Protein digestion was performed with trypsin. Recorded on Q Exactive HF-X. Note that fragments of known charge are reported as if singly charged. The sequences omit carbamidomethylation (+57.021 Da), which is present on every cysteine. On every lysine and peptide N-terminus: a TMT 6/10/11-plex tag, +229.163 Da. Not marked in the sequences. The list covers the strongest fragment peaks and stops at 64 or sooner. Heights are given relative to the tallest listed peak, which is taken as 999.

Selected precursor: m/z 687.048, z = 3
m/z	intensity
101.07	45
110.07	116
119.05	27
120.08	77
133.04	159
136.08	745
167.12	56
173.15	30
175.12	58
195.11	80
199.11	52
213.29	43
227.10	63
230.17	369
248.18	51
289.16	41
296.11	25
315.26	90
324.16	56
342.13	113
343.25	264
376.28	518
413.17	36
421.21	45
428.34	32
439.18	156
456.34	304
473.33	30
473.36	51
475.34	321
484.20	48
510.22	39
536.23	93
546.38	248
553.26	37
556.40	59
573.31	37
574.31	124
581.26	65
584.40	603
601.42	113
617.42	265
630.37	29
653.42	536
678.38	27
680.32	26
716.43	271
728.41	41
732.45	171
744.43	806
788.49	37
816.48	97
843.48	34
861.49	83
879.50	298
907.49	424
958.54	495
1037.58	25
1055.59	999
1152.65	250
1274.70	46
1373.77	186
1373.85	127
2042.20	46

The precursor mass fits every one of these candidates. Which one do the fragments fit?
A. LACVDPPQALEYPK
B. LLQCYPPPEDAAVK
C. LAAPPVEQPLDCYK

The answer is B, LLQCYPPPEDAAVK. Matching b and y ions: 4 for A, 14 for B and 2 for C.

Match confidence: 99%
Annotated peaks: 376.28 -> y1, 475.34 -> y2, 546.38 -> y3, 617.42 -> y4, 732.45 -> y5, 861.49 -> y6, 958.54 -> y7, 1055.59 -> y8, 1152.65 -> y9, 343.25 -> b1, 456.34 -> b2, 584.40 -> b3, 744.43 -> b4, 907.49 -> b5, 843.48 -> y6-H2O, 1037.58 -> y8-H2O, 315.26 -> a1, 428.34 -> a2, 556.40 -> a3, 716.43 -> a4, 879.50 -> a5, 167.12 -> int(PP-CO), 195.11 -> int(PP), 199.11 -> int(PE-CO), 227.10 -> int(PE), 324.16 -> int(PPE), 342.13 -> int(PED), 413.17 -> int(PEDA), 421.21 -> int(PPPE), 439.18 -> int(PPED), 484.20 -> int(PEDAA), 510.22 -> int(PPEDA), 536.23 -> int(PPPED), 581.26 -> int(PPEDAA), 101.07 -> imm(Q), 133.04 -> imm(C(cam)), 136.08 -> imm(Y), 230.17 -> whole tag